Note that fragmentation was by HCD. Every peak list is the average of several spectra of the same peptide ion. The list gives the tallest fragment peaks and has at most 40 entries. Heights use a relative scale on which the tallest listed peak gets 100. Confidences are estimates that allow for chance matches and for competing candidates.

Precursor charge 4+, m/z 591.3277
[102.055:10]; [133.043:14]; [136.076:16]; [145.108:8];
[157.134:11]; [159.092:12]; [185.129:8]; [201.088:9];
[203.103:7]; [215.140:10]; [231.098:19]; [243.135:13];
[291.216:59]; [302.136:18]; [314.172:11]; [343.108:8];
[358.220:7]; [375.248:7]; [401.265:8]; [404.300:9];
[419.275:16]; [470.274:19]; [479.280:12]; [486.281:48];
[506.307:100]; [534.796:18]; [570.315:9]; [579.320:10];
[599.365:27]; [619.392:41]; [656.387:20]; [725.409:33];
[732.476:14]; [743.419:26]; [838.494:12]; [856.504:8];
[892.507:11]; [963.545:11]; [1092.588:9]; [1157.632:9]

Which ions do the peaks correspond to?
291.216 y1 +K(itraq4), 419.275 y2 +Q, 506.307 y3 +S, 619.392 y4 +L, 732.476 y5 +L, 892.507 y6 +C(cam), 963.545 y7 +A, 1092.588 y8 +E, 358.220 b2 +(itraq4)-VN, 486.281 b3 +Q, 599.365 b4 +I, 656.387 b5 +G, 743.419 b6 +S, 856.504 b7 +I, 1157.632 b10 +TEA, 401.265 y2-H2O, 725.409 b6-H2O, 838.494 b7-H2O, 157.134 int(AI-CO), 185.129 int(AI), 201.088 int(EA), 203.103 int(TE-CO), 215.140 int(IT), 231.098 int(TE), 243.135 int(IE), 302.136 int(TEA), 314.172 int(EAI), 102.055 imm(E), 133.043 imm(C(cam)), 145.108 tag ion

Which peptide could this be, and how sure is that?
{"(itraq4)-VNQIGSITEAIEAC(cam)LLSQK(itraq4)": "99%"}

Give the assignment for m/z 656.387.
The peak at m/z 656.387 comes from b5, that is, the first 5 residues (VNQIG), charge 1+.

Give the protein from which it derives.
Enolase (ENO, Q8IJN7), residues 357 to 375.